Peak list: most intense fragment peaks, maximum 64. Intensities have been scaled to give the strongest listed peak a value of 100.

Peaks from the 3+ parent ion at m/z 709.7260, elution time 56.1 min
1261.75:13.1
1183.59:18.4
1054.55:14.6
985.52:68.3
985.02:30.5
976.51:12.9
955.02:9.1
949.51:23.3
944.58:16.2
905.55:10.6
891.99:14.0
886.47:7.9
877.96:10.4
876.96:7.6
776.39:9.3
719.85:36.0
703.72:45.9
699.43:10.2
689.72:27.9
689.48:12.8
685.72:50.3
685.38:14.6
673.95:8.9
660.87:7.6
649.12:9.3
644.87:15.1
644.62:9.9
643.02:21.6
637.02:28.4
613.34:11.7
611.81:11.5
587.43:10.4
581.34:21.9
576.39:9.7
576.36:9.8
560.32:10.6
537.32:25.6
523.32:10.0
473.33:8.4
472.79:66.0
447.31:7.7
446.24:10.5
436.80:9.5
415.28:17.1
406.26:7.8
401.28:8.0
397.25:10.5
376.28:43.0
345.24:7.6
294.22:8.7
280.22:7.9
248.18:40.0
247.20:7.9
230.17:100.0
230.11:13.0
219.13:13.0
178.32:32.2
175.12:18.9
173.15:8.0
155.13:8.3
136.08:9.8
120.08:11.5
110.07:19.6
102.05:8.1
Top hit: (+229.16)-K(+229.16)LEDEC(+45.99)SELK(+72.02)K(+229.16)
P(correct): 75%
Runners-up: anything else [25%]
Precursor neutral mass: 2126.156 Da
Peak identities:
1261.75:13.1 <?>
1183.59:18.4 <y7+>
1054.55:14.6 <y6+>
985.52:68.3 <?>
985.02:30.5 <?>
976.51:12.9 <?>
955.02:9.1 <?>
949.51:23.3 <?>
944.58:16.2 <b4+>
905.55:10.6 <y5+>
891.99:14.0 <?>
886.47:7.9 <?>
877.96:10.4 <?>
876.96:7.6 <?>
776.39:9.3 <b9++>
719.85:36.0 <b8++>
703.72:45.9 <precursor-H2O+++>
699.43:10.2 <?>
689.72:27.9 <?>
689.48:12.8 <y3+>
685.72:50.3 <?>
685.38:14.6 <?>
673.95:8.9 <?>
660.87:7.6 <?>
649.12:9.3 <?>
644.87:15.1 <?>
644.62:9.9 <?>
643.02:21.6 <?>
637.02:28.4 <?>
613.34:11.7 <?>
611.81:11.5 <b6++>
587.43:10.4 <b1+>
581.34:21.9 <?>
576.39:9.7 <y2+>
576.36:9.8 <?>
560.32:10.6 <?>
537.32:25.6 <b5++>
523.32:10.0 <?>
473.33:8.4 <?>
472.79:66.0 <b4++>
447.31:7.7 <?>
446.24:10.5 <?>
436.80:9.5 <?>
415.28:17.1 <b3++>
406.26:7.8 <?>
401.28:8.0 <?>
397.25:10.5 <?>
376.28:43.0 <y1+>
345.24:7.6 <y3++>
294.22:8.7 <b1++>
280.22:7.9 <?>
248.18:40.0 <?>
247.20:7.9 <?>
230.17:100.0 <whole tag>
230.11:13.0 <?>
219.13:13.0 <?>
178.32:32.2 <?>
175.12:18.9 <?>
173.15:8.0 <?>
155.13:8.3 <?>
136.08:9.8 <?>
120.08:11.5 <?>
110.07:19.6 <?>
102.05:8.1 <imm. E>

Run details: Sample source (organism): Mus musculus. Digestion protease: trypsin. Mass spectrometer: Orbitrap Fusion Lumos.